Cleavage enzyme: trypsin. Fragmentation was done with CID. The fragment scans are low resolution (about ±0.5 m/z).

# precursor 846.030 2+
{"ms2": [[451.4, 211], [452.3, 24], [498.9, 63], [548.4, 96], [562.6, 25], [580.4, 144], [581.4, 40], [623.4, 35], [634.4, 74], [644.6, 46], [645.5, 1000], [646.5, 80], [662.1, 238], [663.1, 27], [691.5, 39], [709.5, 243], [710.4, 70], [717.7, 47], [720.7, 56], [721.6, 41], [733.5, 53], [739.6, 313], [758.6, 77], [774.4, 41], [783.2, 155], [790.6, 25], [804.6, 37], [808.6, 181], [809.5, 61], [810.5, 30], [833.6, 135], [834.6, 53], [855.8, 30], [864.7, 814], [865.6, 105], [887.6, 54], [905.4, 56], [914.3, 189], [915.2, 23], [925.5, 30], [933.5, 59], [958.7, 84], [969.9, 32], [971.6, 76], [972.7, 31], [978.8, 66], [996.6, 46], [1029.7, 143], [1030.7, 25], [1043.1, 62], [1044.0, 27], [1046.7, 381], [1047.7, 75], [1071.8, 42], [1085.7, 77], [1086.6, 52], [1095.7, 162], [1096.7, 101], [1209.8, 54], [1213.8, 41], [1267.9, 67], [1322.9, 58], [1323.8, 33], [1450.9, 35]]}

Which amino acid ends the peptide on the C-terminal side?
It is lysine (K).

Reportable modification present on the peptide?
Yes, as follows: a TMTpro tag on K13.

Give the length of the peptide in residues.
13 residues in total.

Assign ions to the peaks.
451.4 is y1 | 548.4 is y2 | 645.5 is y3 | 758.6 is y4 | 887.6 is y5 | 958.7 is y6 | 1071.8 is y7 | 1267.9 is y9 | 634.4 is y9²⁺ | 739.6 is y11²⁺ | 733.5 is b7 | 804.6 is b8 | 933.5 is b9 | 1046.7 is b10 | 1029.7 is b10-NH3 | 452.3 is y1 M+1 | 646.5 is y3 M+1 | 1030.7 is b10-NH3 M+1 | 1047.7 is b10 M+1

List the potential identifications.
1) NVPLPVIAELPPK[TMTpro] (very high)

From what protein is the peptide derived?
Immunoglobulin heavy constant mu (IGHM, P01871), residues 100 to 112; number of other genes with the same peptide: 1.